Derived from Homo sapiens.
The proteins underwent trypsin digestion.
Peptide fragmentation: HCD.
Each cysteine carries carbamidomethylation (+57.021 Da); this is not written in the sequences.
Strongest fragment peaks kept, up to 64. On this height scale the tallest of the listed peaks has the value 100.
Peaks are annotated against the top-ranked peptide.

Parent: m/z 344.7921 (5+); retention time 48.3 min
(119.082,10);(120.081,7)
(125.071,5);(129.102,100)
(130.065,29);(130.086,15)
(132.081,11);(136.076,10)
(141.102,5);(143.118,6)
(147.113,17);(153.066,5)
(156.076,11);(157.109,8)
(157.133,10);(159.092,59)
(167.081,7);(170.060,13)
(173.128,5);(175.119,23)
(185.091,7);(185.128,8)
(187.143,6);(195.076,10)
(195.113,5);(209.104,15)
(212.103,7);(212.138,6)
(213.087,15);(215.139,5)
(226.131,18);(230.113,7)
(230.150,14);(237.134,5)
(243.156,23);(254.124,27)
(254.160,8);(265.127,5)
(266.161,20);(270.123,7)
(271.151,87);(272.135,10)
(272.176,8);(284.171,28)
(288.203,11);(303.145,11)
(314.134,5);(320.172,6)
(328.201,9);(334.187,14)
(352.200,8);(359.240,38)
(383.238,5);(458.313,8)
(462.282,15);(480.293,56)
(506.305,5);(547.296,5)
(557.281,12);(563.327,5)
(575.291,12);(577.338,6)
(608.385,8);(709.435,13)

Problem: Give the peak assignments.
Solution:
mz,ion
147.113,y1 +K
284.171,y2 +H
383.238,y3 +V
480.293,y4 +P
608.385,y5 +K
709.435,y6 +T
271.151,b2 +RN
129.102,y1-H2O
130.086,y1-NH3
266.161,y2-H2O
462.282,y4-H2O
254.124,b2-NH3
243.156,a2
314.134,internal PDT
334.187,internal PVH
159.092,immonium W

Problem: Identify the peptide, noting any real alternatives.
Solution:
#1 RNPDTQWITKPVHK [near certain]

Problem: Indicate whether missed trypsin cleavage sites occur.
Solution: Cleavage did not occur after R1; the total is 1.

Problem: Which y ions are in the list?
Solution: y1, y2, y3, y4, y5 and y6.

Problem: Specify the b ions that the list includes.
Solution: b2.

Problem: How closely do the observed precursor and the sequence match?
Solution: From the calculated m/z, 344.7916, an error of +1.4 ppm follows.